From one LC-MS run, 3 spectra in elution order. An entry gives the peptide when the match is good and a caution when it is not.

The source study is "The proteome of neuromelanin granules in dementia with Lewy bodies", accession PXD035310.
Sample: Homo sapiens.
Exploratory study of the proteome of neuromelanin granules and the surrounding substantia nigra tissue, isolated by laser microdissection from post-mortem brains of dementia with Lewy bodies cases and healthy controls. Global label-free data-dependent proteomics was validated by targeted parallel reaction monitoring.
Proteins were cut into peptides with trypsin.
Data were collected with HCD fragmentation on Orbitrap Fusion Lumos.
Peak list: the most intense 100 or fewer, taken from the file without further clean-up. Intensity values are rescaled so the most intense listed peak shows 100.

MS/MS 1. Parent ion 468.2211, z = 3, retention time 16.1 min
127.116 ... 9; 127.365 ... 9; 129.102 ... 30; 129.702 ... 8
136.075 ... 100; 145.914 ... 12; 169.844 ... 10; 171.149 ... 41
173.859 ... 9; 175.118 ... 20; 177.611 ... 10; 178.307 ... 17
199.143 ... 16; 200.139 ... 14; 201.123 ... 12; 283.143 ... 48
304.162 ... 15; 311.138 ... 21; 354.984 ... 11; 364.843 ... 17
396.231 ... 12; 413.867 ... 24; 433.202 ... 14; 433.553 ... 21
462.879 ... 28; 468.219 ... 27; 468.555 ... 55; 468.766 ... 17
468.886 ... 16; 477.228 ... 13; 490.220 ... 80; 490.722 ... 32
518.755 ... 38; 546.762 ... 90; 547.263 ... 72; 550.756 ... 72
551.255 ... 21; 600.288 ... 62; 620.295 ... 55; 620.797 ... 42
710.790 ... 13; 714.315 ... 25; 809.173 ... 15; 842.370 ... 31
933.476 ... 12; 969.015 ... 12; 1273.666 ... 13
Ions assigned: 136.075 -> immonium Y | 175.118 -> y1 | 283.143 -> a2 | 304.162 -> y2 | 311.138 -> b2 | 364.843 -> y8 3+ | 396.231 -> a3 | 413.867 -> y9 3+ | 433.202 -> y3 | 468.219 -> precursor 3+ | 490.220 -> y7 2+ | 490.722 -> y7 2+ M+1 | 546.762 -> y8 2+ | 547.263 -> y8 2+ M+1 | 620.295 -> y9 2+ | 620.797 -> y9 2+ M+1 | 714.315 -> y5 | 842.370 -> y6
Candidate sequences:
#1 YFLHQSH[Carbamidomethyl]EER: 0.75

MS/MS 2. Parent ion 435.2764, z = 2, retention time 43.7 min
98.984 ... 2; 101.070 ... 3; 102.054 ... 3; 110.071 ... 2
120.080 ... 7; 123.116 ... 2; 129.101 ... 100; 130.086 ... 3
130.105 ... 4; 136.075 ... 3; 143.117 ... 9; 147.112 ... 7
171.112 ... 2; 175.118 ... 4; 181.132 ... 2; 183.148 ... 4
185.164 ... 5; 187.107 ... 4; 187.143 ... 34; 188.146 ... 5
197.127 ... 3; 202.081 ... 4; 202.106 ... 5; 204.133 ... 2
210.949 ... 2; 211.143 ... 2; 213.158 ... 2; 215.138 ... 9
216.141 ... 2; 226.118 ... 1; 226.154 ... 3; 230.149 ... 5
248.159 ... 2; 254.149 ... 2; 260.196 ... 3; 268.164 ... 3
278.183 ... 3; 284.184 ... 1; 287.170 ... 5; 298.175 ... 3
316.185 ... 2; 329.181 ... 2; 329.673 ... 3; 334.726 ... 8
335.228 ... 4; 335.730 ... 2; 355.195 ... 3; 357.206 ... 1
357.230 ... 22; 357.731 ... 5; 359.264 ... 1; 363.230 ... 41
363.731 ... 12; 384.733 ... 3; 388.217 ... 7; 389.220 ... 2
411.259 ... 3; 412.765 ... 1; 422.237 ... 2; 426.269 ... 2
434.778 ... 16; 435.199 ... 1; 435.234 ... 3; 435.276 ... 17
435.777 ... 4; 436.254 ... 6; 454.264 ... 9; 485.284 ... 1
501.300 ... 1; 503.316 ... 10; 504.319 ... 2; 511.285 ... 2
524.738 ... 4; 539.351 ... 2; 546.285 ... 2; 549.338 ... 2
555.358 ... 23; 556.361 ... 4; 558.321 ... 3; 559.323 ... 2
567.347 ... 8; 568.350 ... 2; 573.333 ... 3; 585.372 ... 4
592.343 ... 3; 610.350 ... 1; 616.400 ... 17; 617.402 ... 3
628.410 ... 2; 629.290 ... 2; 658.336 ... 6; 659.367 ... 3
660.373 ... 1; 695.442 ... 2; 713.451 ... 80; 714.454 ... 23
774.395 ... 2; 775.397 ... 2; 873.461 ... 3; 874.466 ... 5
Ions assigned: 129.101 -> a1 | 130.086 -> y1-NH3 | 130.105 -> a1 M+1 | 143.117 -> internal LG-CO | 147.112 -> y1 | 171.112 -> internal LG | 183.148 -> internal PL-CO | 185.164 -> internal VI-CO | 187.107 -> internal SV | 211.143 -> internal PL | 213.158 -> internal VI | 215.138 -> y4-NH3 2+ | 226.154 -> a2 | 254.149 -> b2 | 260.196 -> y2 | 268.164 -> internal PLG | 355.195 -> internal PLGS | 357.230 -> y7 2+ | 357.731 -> y7 2+ M+1 | 359.264 -> y3 | 426.269 -> precursor-H2O 2+ | 435.276 -> precursor 2+ | 435.777 -> precursor 2+ M+1 | 454.264 -> internal PLGSV | 503.316 -> y5 | 504.319 -> y5 M+1 | 511.285 -> b5 | 567.347 -> internal PLGSVI | 568.350 -> internal PLGSVI M+1 | 592.343 -> b6-H2O | 610.350 -> b6 | 616.400 -> y6 | 617.402 -> y6 M+1 | 695.442 -> y7-H2O | 713.451 -> y7 | 714.454 -> y7 M+1
Candidate sequences:
#1 [Carbamidomethyl]-VPLGSVIK: 0.90

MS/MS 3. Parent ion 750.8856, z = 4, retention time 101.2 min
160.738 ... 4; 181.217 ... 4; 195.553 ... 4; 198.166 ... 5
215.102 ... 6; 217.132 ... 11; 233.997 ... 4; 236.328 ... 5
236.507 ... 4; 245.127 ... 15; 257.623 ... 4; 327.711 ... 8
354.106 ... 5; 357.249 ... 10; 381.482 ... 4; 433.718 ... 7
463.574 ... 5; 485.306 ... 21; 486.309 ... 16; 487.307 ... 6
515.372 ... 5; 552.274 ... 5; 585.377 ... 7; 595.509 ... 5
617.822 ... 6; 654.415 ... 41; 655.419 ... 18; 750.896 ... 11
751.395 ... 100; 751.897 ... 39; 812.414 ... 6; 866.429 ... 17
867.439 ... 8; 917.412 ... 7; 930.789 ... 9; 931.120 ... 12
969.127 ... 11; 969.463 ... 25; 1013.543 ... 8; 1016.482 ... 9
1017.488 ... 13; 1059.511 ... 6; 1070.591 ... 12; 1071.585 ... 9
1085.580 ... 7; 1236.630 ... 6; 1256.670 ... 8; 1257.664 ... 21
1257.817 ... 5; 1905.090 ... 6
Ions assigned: 327.711 -> y6 2+ | 357.249 -> y3 | 433.718 -> b7 2+ | 617.822 -> b11 2+ | 654.415 -> y6 | 655.419 -> y6 M+1 | 866.429 -> b7 | 867.439 -> b7 M+1 | 1016.482 -> b18 2+ | 1017.488 -> b9-NH3
Candidate sequences:
#1 [Carbamidomethyl]-HKSDVEIPATVTAFSFEDDTVPLSPLK: 0.15
#2 H[Carbamidomethyl]KSDVEIPATVTAFSFEDDTVPLSPLK: 0.10
Localization is not certain.